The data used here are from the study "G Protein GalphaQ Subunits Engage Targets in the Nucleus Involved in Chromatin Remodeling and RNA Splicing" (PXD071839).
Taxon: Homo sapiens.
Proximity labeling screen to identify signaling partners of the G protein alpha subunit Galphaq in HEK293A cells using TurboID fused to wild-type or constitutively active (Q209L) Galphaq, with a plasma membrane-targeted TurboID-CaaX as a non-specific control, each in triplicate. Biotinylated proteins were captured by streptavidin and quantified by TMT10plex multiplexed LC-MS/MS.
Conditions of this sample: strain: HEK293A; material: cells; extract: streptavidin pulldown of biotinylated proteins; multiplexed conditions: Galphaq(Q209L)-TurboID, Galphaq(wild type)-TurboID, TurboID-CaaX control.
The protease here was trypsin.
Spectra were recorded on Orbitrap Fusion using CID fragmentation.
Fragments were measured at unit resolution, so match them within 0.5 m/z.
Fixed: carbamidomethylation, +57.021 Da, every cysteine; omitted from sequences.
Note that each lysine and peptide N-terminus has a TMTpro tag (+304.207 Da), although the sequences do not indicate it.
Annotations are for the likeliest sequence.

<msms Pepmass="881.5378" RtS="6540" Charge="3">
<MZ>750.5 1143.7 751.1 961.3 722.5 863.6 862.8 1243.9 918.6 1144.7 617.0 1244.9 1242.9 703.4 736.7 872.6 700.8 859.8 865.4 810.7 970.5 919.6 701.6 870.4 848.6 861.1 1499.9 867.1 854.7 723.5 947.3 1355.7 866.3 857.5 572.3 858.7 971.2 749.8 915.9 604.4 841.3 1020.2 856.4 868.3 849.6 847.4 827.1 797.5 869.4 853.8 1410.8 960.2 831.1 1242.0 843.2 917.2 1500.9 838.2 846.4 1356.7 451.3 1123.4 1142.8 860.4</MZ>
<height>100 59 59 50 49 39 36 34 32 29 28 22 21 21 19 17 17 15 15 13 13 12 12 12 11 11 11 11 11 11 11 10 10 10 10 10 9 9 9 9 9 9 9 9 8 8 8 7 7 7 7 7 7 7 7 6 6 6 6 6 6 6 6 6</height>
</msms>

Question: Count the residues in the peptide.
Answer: Residue count: 17.

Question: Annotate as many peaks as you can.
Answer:
| m/z | ion |
|---|---|
| 451.3 | y1 +K |
| 722.5 | y4 +PSS |
| 918.6 | y6 +PV |
| 1143.7 | y8 +PQ |
| 572.3 | y8(2+) |
| 1242.9 | y9 +V |
| 1410.8 | y11 +PA |
| 970.5 | y13(2+) +PK |
| 1020.2 | y14(2+) +V |
| 604.4 | b3 +GLE |
| 703.4 | b4 +V |
| 617.0 | b6(2+) +PK |
| 700.8 | b8(2+) +PA |
| 1499.9 | b9 +V |
| 750.5 | b9(2+) |
| 862.8 | b11(2+) +PQ |
| 961.3 | b13(2+) +PV |
| 723.5 | y4 13C |
| 919.6 | y6 13C |
| 1144.7 | y8 13C |
| 1500.9 | b9 13C |

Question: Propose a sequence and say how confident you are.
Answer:
1) GLEVPKPAVPQPVPSSK (prob. 0.99)

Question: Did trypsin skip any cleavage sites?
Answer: None.

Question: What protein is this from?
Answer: Polycomb group RING finger protein 6 (PCGF6, Q9BYE7), residues 218 to 234.